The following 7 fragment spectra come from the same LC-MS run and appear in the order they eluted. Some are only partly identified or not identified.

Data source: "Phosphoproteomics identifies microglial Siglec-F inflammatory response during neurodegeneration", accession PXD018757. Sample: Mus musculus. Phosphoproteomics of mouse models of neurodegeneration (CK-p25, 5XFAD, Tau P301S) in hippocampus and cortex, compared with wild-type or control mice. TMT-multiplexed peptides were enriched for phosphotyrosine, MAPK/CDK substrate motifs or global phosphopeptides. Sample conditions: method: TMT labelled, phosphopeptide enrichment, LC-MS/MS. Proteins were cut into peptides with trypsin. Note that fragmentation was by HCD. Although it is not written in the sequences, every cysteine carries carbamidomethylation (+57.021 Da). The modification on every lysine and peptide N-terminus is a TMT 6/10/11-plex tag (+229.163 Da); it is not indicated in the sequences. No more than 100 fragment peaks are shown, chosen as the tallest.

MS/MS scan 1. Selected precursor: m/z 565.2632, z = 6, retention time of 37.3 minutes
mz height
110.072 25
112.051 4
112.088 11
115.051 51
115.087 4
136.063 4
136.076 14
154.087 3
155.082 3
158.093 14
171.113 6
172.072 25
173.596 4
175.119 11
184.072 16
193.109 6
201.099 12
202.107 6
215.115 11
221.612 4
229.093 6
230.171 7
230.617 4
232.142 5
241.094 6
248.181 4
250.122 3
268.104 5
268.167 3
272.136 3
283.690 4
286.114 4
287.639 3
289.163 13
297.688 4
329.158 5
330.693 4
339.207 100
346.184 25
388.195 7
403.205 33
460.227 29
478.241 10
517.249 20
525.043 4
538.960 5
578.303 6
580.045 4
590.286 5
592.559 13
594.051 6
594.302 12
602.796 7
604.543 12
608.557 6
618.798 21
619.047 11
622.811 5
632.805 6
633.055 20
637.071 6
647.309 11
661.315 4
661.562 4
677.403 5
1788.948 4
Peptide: RAHT[Phospho]PTPGIYM[Oxidation]GRPTHSGGGGGGGGGGGGGGGGGGR (0.90)
Modified residues: phosphorylation on T4 and oxidation on M11
Share of listed intensity explained: 64%
Backbone bonds with an ion: 10 of 35
Residues whose order the peaks leave open: R1-H3, P5-G28
Assigned peaks: 110.072 (H immonium) | 112.088 (R-NH3 immonium) | 115.051 (int(GG)) | 136.076 (Y immonium) | 155.082 (int(PG)) | 158.093 (y1-NH3+) | 171.113 (int(GI)) | 172.072 (int(GGG)) | 173.596 (y4++) | 175.119 (y1+) | 202.107 (y5++) | 215.115 (y2-NH3+) | 229.093 (int(GGGG)) | 230.171 (whole tag) | 230.617 (y6++) | 232.142 (y2+) | 268.167 (int(PGI)) | 272.136 (y3-NH3+) | 287.639 (y8++) | 289.163 (y3+) | 297.688 (b3++) | 329.158 (y4-NH3+) | 339.207 (b4-H3PO4++) | 346.184 (y4+) | 388.195 (b4++) | 403.205 (y5+) | 460.227 (y6+) | 478.241 (b6-H2O++) | 517.249 (y7+) | 677.403 (b4-H3PO4+)

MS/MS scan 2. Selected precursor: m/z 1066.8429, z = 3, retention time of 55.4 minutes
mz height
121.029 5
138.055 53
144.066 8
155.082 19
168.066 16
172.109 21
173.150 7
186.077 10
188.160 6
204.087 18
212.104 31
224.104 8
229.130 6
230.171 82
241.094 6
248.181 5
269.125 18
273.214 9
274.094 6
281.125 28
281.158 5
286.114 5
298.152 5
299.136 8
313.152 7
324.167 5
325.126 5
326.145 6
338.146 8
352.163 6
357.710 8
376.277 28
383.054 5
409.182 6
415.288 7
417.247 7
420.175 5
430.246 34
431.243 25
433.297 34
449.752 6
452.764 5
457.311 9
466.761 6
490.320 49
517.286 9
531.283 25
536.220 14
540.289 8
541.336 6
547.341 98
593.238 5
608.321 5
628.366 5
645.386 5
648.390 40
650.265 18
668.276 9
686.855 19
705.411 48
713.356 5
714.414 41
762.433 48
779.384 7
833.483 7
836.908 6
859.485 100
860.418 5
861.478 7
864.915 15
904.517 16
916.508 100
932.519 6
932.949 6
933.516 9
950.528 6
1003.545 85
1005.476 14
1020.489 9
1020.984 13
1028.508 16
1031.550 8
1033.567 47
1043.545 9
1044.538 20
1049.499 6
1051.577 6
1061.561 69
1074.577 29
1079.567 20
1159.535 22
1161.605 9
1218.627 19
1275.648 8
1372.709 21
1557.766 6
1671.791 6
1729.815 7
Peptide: ARTSS[Phospho]FAEPGGGGGGGGGGPGGSASGPGGTGGGK (0.90); alternatively ARTS[Phospho]SFAEPGGGGGGGGGGPGGSASGPGGTGGGK (0.05)
Same sequence; the site is what is uncertain.
Modified residues: phosphorylation on S5
Share of listed intensity explained: 70%
Backbone bonds with an ion: 18 of 33
Residues whose order the peaks leave open: A1-R2, T3-S4, S5-E8, P9-G19
Assigned peaks (best match): 155.082 (int(PG)) | 212.104 (int(PGG)) | 230.171 (whole tag) | 269.125 (int(PGGG)) | 273.214 (a1+) | 299.136 (int(PGGS)) | 313.152 (int(ASGP)) | 326.145 (int(PGGGG)) | 357.710 (b5-H3PO4++) | 376.277 (y1+) | 415.288 (y2-H2O+) | 430.246 (y8++) | 431.243 (b6-H3PO4++) | 433.297 (y2+) | 449.752 (y9-H2O++) | 457.311 (b2+) | 466.761 (b7-H3PO4++) | 490.320 (y3+) | 531.283 (b8-H3PO4++) | 541.336 (b3-NH3+) | 547.341 (y4+) | 608.321 (b10-H3PO4++) | 628.366 (b4-NH3+) | 645.386 (b4+) | 648.390 (y5+) | 686.855 (y15++) | 705.411 (y6+) | 714.414 (b5-H3PO4+) | 762.433 (y7+) | 779.384 (b16-H3PO4++) | 859.485 (y8+) | 861.478 (b6-H3PO4+) | 864.915 (b19-H3PO4++) | 916.508 (y9+) | 932.519 (b7-H3PO4+) | 1003.545 (y10+) | 1020.489 (y26++) | 1020.984 (y26++ isotope) | 1049.499 (b24-H3PO4++) | 1061.561 (b8-H3PO4+) | 1074.577 (y11+) | 1159.535 (b8+) | 1161.605 (y12+) | 1218.627 (y13+) | 1275.648 (y14+) | 1372.709 (y15+) | 1557.766 (b16-H3PO4+) | 1671.791 (b18-H3PO4+)

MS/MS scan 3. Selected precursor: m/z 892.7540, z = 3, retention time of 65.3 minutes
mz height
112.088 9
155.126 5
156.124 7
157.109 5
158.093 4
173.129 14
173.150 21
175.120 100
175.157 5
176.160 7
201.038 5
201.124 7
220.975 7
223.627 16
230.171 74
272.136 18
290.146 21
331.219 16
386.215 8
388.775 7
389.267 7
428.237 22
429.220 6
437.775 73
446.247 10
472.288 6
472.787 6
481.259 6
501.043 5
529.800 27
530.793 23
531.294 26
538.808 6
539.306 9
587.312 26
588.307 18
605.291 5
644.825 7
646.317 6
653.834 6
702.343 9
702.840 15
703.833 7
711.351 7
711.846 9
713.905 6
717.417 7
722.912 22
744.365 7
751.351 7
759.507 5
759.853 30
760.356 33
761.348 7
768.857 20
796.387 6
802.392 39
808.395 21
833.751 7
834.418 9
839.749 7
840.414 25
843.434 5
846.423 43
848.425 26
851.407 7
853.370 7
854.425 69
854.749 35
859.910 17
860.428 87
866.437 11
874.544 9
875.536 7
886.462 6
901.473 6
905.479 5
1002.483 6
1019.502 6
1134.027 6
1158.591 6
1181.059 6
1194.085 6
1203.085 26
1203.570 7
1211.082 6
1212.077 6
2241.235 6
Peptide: TAKDS[Phospho]DDDDDVTVTVDRDR (0.99)
Modified residues: phosphorylation on S5
Share of listed intensity explained: 45%
Backbone bonds with an ion: 8 of 18
Residues whose order the peaks leave open: A2-D4, S5-D9, T12-D16
Assigned peaks: 112.088 (R-NH3 immonium) | 157.109 (y1-H2O+) | 158.093 (y1-NH3+) | 175.120 (y1+) | 223.627 (y3++) | 230.171 (whole tag) | 272.136 (y2-H2O+) | 290.146 (y2+) | 331.219 (b1+) | 428.237 (y3-H2O+) | 429.220 (y3-NH3+) | 437.775 (b4++) | 446.247 (y3+) | 472.288 (b5-H3PO4++) | 472.787 (b5-H3PO4++ isotope) | 481.259 (y8++) | 529.800 (b6-H3PO4++) | 530.793 (y9++) | 531.294 (y9++ isotope) | 587.312 (b7-H3PO4++) | 588.307 (y10++) | 644.825 (b8-H3PO4++) | 702.343 (b9-H3PO4++) | 744.365 (y6-NH3+) | 759.853 (b10-H3PO4++) | 760.356 (b10-H3PO4++ isotope) | 843.434 (y7-NH3+) | 859.910 (b12-H3PO4++) | 874.544 (b4+)

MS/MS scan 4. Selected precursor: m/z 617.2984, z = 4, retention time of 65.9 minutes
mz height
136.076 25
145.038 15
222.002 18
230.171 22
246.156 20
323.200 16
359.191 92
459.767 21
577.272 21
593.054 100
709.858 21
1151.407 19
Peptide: RDTDAYSDLS[Phospho]DGEKEAR (0.65); alternatively RDTDAYS[Phospho]DLSDGEKEAR (0.15); alternatively RDTDAY[Phospho]SDLSDGEKEAR (0.05)
Same sequence; the site is what is uncertain.
Assigned peaks (best match): 136.076 (Y immonium) | 230.171 (whole tag) | 246.156 (y2+) | 359.191 (b4++) | 459.767 (y6++) | 577.272 (b8++)

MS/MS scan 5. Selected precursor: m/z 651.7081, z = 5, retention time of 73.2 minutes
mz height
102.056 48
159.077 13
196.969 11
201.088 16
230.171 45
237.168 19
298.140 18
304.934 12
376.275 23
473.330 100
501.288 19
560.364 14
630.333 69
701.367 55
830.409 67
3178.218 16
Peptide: EAAEAEPAEPSS[Phospho]PAAEAEGASASSTSSPK (0.25); alternatively EAAEAEPAEPSSPAAEAEGASASSTS[Phospho]SPK (0.20); alternatively EAAEAEPAEPSSPAAEAEGASASST[Phospho]SSPK (0.10); alternatively EAAEAEPAEPSSPAAEAEGASAS[Phospho]STSSPK (0.10); alternatively something else (0.35)
Same sequence; the site is what is uncertain.
Assigned peaks (best match): 102.056 (E immonium) | 159.077 (int(AS)) | 201.088 (int(AE)) | 230.171 (whole tag) | 237.168 (y2++) | 298.140 (int(AEP)) | 376.275 (y1+) | 473.330 (y2+) | 501.288 (b3+) | 560.364 (y3+) | 630.333 (b4+) | 701.367 (b5+) | 830.409 (b6+)

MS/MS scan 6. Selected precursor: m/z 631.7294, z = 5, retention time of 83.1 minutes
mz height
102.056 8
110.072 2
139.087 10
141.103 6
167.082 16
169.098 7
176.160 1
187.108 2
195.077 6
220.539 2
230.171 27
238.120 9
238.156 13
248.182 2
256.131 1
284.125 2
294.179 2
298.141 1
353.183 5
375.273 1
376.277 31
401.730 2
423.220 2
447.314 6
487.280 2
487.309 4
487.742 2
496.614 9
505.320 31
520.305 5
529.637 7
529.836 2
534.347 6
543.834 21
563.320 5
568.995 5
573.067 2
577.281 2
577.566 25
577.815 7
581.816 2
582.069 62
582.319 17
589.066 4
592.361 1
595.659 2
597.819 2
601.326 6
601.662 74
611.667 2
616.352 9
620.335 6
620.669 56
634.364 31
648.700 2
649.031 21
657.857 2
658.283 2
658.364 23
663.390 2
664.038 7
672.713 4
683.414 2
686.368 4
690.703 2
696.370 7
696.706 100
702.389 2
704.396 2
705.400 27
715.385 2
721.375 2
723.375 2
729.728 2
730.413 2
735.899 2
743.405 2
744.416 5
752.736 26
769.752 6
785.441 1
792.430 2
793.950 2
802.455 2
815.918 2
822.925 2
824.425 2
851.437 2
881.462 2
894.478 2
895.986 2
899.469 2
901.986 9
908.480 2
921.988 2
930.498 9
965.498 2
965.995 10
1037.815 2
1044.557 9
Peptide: GSGREEEKGVVTNGLDVS[Phospho]PAEEK (0.85); alternatively GSGREEEKGVVT[Phospho]NGLDVSPAEEK (0.15)
Same sequence; the site is what is uncertain.
Modified residues: phosphorylation on S18
Share of listed intensity explained: 25%
Backbone bonds with an ion: 12 of 22
Residues whose order the peaks leave open: G1-R4, K8-V10, N13-G14, L15-S18
Assigned peaks (best match): 102.056 (E immonium) | 230.171 (whole tag) | 294.179 (b4++) | 298.141 (int(PAE)) | 376.277 (y1+) | 401.730 (y5++) | 423.220 (b6++) | 487.309 (y2-H2O+) | 487.742 (b7++) | 496.614 (b10+++) | 505.320 (y2+) | 529.637 (b11+++) | 563.320 (b12+++) | 616.352 (y3-H2O+) | 620.335 (b14+++) | 634.364 (y3+) | 657.857 (b8-NH3++) | 686.368 (b9-NH3++) | 705.400 (y4+) | 735.899 (b10-NH3++) | 744.416 (b10++) | 785.441 (b11-NH3++) | 793.950 (b11++) | 802.455 (y5+)

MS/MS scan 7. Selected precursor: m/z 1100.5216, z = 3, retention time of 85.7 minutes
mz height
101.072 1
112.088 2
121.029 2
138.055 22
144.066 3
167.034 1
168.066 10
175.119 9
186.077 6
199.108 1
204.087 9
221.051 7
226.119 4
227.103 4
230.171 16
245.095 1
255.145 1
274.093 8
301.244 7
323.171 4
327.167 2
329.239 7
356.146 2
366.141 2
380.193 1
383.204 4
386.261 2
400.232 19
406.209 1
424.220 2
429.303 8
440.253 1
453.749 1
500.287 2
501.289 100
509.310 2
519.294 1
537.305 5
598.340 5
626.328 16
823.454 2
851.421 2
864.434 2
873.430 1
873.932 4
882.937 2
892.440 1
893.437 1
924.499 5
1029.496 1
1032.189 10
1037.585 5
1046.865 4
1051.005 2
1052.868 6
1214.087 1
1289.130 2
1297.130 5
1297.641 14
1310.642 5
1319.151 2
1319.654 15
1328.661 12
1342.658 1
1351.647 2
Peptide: VGDPPQTLPEEPM[Oxidation]EVQGAERTS[Phospho]PEPQR (0.80); alternatively VGDPPQTLPEEPM[Oxidation]EVQGAERT[Phospho]SPEPQR (0.05)
Same sequence; the site is what is uncertain.
Assigned peaks (best match): 101.072 (Q immonium) | 112.088 (R-NH3 immonium) | 175.119 (y1+) | 199.108 (int(PE-CO)) | 226.119 (int(PQ)) | 227.103 (int(PE)) | 230.171 (whole tag) | 245.095 (int(PM[Oxidation])) | 301.244 (a1+) | 323.171 (int(PPQ)) | 327.167 (int(PQT)) | 329.239 (b1+) | 356.146 (int(PEE)) | 383.204 (y3-NH3+) | 386.261 (b2+) | 400.232 (y3+) | 424.220 (int(PPQT)) | 440.253 (int(PQTL)) | 501.289 (b3+) | 537.305 (int(PPQTL)) | 598.340 (b4+) | 626.328 (y5+) | 823.454 (b6+) | 924.499 (b7+) | 1037.585 (b8+)